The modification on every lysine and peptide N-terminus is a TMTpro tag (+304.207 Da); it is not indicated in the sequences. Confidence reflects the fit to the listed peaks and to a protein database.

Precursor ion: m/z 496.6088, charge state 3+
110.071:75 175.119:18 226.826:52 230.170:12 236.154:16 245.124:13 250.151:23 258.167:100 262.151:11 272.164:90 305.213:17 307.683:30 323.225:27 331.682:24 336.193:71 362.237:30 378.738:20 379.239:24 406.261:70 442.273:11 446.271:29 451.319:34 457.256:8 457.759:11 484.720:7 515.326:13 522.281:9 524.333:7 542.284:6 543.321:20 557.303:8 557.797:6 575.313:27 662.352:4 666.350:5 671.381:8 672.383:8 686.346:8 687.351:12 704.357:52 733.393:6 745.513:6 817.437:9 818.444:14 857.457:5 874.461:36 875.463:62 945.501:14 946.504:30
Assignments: 110.071 -> Imm-H, 175.119 -> y1, 245.124 -> y2-NH3, 262.151 -> y2, 272.164 -> b2²⁺, 305.213 -> intact tag, 307.683 -> b3²⁺, 336.193 -> b4²⁺, 406.261 -> b1, 446.271 -> y4, 457.256 -> b6²⁺, 515.326 -> a2, 543.321 -> b2, 575.313 -> y5, 671.381 -> b4, 686.346 -> y6-H2O, 704.357 -> y6, 817.437 -> y7, 874.461 -> y8, 945.501 -> y9
ID: THAGIEQ(deam)AISR
Reliability: almost certain
Modifications: deamidation on Q7 | Molecular formula: C57[13C]7H107N17[15N]2O21 | Error: -1.3 ppm | Matched intensity: 52% | Bonds covered: 9 of 10 | Residues the ladder does not order: A8-I9

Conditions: Digestion protease: trypsin. MS/MS acquired on Orbitrap Fusion Lumos.